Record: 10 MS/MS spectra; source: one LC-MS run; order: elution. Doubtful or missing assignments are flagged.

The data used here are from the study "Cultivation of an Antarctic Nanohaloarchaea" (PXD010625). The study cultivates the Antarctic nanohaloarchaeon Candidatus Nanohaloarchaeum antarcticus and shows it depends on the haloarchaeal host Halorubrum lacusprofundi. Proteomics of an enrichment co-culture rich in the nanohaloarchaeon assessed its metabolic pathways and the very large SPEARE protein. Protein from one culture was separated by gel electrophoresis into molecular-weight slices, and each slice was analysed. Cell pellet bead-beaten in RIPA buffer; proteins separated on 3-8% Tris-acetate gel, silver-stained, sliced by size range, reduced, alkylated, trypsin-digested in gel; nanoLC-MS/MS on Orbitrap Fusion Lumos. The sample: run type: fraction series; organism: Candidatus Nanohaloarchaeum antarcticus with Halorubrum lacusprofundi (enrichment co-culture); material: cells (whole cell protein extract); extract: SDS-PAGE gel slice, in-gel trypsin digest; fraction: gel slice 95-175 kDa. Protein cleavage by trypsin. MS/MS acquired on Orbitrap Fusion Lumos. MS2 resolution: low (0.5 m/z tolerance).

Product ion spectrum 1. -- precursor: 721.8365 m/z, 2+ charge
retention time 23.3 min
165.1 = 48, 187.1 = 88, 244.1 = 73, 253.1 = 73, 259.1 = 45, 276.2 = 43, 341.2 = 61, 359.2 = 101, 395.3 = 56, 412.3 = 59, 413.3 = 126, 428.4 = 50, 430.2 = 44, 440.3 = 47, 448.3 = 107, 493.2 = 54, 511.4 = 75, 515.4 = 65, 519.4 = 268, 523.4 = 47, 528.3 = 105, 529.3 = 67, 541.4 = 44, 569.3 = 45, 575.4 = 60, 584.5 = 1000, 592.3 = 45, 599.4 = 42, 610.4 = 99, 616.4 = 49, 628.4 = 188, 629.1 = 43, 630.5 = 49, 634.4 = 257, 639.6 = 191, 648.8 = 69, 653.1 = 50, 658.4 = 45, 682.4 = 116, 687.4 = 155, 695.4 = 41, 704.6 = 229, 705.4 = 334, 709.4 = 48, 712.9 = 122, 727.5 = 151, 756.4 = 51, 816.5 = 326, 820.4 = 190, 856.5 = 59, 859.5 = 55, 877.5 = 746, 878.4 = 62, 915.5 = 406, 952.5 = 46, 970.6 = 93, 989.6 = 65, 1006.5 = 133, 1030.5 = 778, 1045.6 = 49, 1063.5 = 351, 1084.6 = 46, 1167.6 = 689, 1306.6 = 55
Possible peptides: {"FQHDVED[+57.0215]GVSPR": "70%"}
Fragment annotation: 359.2 [y3+], 515.4 [y5+], 687.4 [y6+], 816.5 [y7+], 915.5 [y8+], 1030.5 [y9+], 1167.6 [y10+], 584.5 [y10++], 276.2 [b2+], 413.3 [b3+], 528.3 [b4+], 756.4 [b6+], 1084.6 [b9+], 341.2 [y3-H2O+], 440.3 [y4-H2O+], 639.6 [y11-H2O++], 259.1 [b2-NH3+], 395.3 [b3-H2O+], 511.4 [b4-NH3+], 610.4 [b5-NH3+], 599.4 [a5+], 712.9 [precursor-H2O++]

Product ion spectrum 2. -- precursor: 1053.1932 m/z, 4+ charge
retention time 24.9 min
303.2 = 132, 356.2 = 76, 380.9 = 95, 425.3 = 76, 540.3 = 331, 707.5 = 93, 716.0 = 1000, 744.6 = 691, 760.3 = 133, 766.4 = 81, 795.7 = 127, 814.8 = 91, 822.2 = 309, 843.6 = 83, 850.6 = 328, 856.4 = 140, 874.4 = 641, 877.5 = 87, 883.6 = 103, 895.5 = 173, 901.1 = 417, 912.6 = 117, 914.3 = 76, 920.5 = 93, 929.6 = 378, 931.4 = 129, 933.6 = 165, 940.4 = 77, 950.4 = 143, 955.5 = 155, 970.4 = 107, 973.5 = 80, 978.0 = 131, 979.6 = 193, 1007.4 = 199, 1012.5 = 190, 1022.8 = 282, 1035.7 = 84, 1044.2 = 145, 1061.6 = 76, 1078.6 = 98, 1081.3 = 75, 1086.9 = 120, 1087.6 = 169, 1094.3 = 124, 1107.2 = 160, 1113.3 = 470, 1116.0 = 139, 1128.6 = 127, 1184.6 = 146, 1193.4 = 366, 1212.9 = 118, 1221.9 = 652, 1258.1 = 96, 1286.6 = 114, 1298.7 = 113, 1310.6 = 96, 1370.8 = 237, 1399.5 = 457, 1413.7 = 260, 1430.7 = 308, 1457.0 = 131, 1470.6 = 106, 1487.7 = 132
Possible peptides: no reliable match

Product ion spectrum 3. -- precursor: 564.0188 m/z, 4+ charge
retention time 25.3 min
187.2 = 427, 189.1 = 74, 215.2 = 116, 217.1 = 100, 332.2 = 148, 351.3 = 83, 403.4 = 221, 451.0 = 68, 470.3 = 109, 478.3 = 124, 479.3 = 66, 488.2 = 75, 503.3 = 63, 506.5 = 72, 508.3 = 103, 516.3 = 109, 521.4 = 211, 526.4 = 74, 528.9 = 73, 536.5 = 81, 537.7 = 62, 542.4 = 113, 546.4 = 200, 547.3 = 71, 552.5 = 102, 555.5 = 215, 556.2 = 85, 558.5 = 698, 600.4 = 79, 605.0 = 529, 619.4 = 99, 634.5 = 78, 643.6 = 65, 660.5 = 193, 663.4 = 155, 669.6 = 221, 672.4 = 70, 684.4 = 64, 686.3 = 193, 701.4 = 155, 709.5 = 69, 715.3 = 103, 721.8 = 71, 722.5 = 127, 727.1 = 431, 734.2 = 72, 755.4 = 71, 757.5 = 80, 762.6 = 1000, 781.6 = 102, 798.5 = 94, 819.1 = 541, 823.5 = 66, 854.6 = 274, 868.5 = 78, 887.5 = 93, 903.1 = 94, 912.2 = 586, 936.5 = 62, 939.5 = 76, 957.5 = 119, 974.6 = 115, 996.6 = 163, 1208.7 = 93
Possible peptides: {"TLSEDALADEPHSADGKFH[+57.0215]R": "70%"}
Fragment annotation: 516.3 [y3+], 701.4 [y5+], 887.5 [y7+], 974.6 [y8+], 1208.7 [y10+], 605.0 [y10++], 669.6 [y11++], 727.1 [y12++], 762.6 [y13++], 819.1 [y14++], 854.6 [y15++], 912.2 [y16++], 215.2 [b2+], 798.5 [y6-H2O+], 957.5 [y8-NH3+], 660.5 [y11-H2O++], 903.1 [y16-H2O++], 187.2 [a2+], 351.3 [y2-H2O+ or y5++], 546.4 [b5+ or y14+++]

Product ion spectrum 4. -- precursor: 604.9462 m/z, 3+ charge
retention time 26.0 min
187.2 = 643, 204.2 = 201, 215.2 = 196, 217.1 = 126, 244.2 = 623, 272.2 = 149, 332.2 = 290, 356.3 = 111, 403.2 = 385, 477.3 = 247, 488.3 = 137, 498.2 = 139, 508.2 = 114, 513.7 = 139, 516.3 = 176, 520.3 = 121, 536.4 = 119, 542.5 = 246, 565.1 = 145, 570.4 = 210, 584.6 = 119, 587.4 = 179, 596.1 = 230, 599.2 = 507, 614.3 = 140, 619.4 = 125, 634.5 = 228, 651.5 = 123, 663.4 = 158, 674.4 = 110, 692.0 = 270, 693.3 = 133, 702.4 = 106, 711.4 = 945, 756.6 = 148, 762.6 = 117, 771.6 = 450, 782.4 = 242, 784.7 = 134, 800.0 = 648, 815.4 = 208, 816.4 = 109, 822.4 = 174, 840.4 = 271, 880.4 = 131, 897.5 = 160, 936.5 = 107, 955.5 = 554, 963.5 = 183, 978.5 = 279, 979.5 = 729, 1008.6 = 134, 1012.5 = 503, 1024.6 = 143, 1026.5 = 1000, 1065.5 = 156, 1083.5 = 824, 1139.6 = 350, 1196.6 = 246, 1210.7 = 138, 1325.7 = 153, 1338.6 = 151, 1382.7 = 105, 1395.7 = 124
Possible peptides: {"TLSE[+57.0215]DALADEPHSADGK": "45%", "TLSED[+57.0215]ALADEPHSADGK": "15%", "[+57.0215]-TLSEDALADEPHSADGK": "5%", "TLSEDALAD[+57.0215]EPHSADGK": "5%"}
The site of the modification is ambiguous.
Fragment annotation (best match): 204.2 [y2+], 477.3 [y5+], 614.3 [y6+], 711.4 [y7+], 356.3 [y7++], 840.4 [y8+], 955.5 [y9+], 1026.5 [y10+], 513.7 [y10++], 1139.6 [y11+], 570.4 [y11++], 1210.7 [y12+], 1325.7 [y13+], 663.4 [y13++], 756.6 [y14++], 800.0 [y15++], 215.2 [b2+], 488.3 [b4+], 674.4 [b6+], 822.4 [y8-H2O+], 187.2 [a2+], 599.2 [precursor-H2O+++]

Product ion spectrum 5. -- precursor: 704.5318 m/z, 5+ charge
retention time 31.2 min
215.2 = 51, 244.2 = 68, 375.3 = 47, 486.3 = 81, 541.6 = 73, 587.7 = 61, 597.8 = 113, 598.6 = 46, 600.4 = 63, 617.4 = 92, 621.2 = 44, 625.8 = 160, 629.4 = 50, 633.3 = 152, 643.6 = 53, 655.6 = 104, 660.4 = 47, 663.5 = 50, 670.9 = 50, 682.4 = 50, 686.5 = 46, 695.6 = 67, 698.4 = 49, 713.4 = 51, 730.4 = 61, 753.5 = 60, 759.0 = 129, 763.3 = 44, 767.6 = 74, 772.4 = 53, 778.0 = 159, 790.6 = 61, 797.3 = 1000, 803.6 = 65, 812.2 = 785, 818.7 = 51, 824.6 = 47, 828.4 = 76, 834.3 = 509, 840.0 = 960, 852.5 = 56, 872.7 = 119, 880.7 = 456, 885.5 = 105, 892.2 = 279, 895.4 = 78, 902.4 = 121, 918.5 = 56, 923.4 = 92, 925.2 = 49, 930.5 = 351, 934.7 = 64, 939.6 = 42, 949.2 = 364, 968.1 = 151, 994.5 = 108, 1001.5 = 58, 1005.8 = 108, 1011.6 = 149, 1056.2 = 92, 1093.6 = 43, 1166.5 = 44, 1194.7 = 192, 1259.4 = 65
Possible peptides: {"IENEMLDGVEGGYTIHHPTDDQTTVFEASRR as its M+1 isotope": "99%"}
Cleavages seen: 14 of 30
Fragment annotation: 597.8 [y10++], 655.6 [y11++], 880.7 [y15++], 949.2 [y16++], 633.3 [y16+++], 1005.8 [y17++], 1056.2 [y18++], 759.0 [y19+++], 1166.5 [y20++], 778.0 [y20+++], 1259.4 [y22++], 840.0 [y22+++], 892.2 [y24+++], 930.5 [y25+++], 968.1 [y26+++], 1011.6 [y27+++], 486.3 [b4+], 617.4 [b5+], 730.4 [b6+], 902.4 [b8+], 1001.5 [b9+], 828.4 [b7-NH3+], 215.2 [a2+], 885.5 [b8-NH3+ or b24+++], 1194.7 [y10+ or y21++]

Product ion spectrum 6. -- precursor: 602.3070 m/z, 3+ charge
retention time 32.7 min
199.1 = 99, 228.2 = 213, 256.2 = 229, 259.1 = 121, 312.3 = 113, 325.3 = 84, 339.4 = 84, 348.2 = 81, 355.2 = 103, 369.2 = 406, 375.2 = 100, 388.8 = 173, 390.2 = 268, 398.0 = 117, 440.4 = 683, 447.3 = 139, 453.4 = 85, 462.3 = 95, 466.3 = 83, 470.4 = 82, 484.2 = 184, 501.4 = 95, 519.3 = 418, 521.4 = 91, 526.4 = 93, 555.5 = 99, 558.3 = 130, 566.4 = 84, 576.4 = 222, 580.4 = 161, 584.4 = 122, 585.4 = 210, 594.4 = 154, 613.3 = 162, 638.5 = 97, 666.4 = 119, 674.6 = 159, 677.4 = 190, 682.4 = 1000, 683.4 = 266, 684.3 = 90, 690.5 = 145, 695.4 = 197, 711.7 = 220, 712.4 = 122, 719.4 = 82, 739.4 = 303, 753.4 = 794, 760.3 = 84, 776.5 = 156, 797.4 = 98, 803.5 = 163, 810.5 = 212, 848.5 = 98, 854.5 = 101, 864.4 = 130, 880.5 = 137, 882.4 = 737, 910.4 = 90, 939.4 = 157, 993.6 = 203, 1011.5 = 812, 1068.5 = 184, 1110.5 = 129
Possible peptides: no confident match

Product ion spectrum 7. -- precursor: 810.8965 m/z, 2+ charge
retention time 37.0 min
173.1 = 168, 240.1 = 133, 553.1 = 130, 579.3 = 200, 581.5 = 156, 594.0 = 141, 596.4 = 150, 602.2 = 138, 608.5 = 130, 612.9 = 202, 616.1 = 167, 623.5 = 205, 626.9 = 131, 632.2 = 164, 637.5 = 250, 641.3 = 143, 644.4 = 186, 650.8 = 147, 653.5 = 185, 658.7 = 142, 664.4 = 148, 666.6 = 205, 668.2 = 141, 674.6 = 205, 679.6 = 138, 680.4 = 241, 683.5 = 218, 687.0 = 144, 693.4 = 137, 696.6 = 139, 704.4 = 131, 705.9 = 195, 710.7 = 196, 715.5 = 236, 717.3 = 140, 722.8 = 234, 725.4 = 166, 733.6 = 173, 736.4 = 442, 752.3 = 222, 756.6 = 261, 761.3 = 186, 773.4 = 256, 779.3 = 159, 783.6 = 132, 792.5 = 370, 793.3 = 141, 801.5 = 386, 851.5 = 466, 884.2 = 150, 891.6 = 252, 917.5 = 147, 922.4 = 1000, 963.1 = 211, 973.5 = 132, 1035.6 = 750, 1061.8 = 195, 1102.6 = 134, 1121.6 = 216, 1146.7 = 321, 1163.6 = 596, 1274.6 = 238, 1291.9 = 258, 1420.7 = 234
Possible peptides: {"SIEQQLADD[+57.0215]FIER": "35%", "SIEQQLADDFIE[+57.0215]R": "30%", "SIEQQLAD[+57.0215]DFIER": "5%"}
The site of the modification is ambiguous.
Fragment annotation (best match): 736.4 [y5+], 851.5 [y6+], 922.4 [y7+], 1035.6 [y8+], 1163.6 [y9+], 1420.7 [y11+], 1274.6 [y10-NH3+], 173.1 [a2+], 801.5 [precursor-H2O++]

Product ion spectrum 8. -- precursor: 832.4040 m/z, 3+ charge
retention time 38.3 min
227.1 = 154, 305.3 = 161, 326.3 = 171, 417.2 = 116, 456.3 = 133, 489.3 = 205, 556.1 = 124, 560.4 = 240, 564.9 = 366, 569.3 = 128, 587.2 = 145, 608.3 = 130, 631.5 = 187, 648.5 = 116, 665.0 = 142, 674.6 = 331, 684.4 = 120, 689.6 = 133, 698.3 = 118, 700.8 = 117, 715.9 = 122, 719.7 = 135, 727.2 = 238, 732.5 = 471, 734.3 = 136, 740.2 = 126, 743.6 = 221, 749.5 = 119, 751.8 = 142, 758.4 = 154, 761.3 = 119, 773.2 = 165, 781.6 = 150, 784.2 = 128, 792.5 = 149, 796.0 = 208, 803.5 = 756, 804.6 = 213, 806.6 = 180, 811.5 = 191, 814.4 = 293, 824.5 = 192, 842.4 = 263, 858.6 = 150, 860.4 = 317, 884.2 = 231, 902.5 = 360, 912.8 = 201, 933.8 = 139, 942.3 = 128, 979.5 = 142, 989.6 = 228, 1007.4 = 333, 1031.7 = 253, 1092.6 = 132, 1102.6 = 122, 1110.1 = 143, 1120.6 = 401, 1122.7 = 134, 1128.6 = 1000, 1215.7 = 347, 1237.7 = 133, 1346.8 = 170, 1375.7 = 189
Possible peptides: {"SGIEDD[+57.0215]SVFLC[+57.0215]SPEVATAAAITGK": "20%", "SGIED[+57.0215]DSVFLC[+57.0215]SPEVATAAAITGK": "20%", "SGIE[+57.0215]DDSVFLC[+57.0215]SPEVATAAAITGK": "15%", "[+57.0215]-SGIEDDSVFLC[+57.0215]SPEVATAAAITGK": "15%"}
The site of the modification is ambiguous.
Fragment annotation (best match): 305.3 [y3+], 489.3 [y5+], 560.4 [y6+], 631.5 [y7+], 732.5 [y8+], 803.5 [y9+], 902.5 [y10+], 1031.7 [y11+], 1128.6 [y12+], 564.9 [y12++], 1215.7 [y13+], 608.3 [y13++], 1375.7 [y14+], 761.3 [b7+], 860.4 [b8+], 1007.4 [b9+], 1120.6 [b10+], 684.4 [b12++], 842.4 [b8-H2O+], 1102.6 [b10-H2O+], 979.5 [a9+], 1092.6 [a10+], 804.6 [y9+ iso1]

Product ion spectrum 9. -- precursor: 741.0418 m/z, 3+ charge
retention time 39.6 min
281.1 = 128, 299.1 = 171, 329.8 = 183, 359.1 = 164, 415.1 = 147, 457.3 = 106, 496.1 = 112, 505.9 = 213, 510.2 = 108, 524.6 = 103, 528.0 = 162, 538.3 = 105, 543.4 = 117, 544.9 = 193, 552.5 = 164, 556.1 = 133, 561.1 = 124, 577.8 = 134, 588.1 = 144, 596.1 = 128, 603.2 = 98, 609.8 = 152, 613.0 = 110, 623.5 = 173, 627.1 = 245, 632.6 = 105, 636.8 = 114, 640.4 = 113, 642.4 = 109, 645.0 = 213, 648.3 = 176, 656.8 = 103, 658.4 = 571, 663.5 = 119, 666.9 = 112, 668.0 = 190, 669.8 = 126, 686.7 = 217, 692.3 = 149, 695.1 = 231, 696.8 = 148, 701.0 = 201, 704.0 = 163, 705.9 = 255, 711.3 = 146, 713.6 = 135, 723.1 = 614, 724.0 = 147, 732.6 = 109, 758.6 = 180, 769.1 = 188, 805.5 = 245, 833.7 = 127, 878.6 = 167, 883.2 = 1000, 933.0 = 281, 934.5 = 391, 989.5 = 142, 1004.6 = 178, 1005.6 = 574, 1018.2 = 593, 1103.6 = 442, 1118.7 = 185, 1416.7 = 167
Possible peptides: {"SVGNVVEPEAVLAEFPVDATR plus a sodium ion in place of a proton (+21.982 Da), site not determined": "90%"}
Fragment annotation: 658.4 [y6+], 329.8 [y6++], 805.5 [y7+], 934.5 [y8+], 1005.6 [y9+], 1118.7 [y10+], 645.0 [y12++], 769.1 [y14++], 833.7 [y15++], 883.2 [y16++], 989.5 [y18++], 1018.2 [y19++], 457.3 [b5+], 1004.6 [b10+], 1103.6 [b11+], 552.5 [b11++], 1416.7 [b14+], 640.4 [y6-H2O+], 538.3 [b6-H2O+], 543.4 [y5-H2O+ or b11-H2O++]

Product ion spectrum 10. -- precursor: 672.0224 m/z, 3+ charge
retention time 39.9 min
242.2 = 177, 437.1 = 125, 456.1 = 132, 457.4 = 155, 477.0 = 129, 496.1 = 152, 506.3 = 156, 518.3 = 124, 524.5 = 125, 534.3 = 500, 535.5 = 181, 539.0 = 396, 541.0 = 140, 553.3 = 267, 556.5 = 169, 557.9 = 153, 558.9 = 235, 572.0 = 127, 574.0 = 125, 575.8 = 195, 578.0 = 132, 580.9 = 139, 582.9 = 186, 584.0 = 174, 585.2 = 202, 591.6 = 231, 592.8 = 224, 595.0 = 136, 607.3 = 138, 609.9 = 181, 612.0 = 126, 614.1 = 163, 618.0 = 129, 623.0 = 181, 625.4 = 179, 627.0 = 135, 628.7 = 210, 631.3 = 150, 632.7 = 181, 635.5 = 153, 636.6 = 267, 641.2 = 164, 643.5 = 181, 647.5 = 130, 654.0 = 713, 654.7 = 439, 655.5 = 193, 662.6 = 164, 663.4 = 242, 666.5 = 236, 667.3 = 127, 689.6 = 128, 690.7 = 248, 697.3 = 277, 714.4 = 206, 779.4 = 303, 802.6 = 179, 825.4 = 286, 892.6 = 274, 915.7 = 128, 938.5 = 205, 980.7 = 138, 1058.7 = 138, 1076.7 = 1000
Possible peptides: {"[+57.0215]-LAYEYQIPSILLYDQK": "70%"}
Fragment annotation: 553.3 [y4+], 779.4 [y6+], 892.6 [y7+], 1076.7 [y9+], 539.0 [y9++], 242.2 [b2+], 534.3 [b4+], 697.3 [b5+], 825.4 [b6+], 938.5 [b7+], 518.3 [b8++], 506.3 [a4+], 535.5 [b4+ iso1]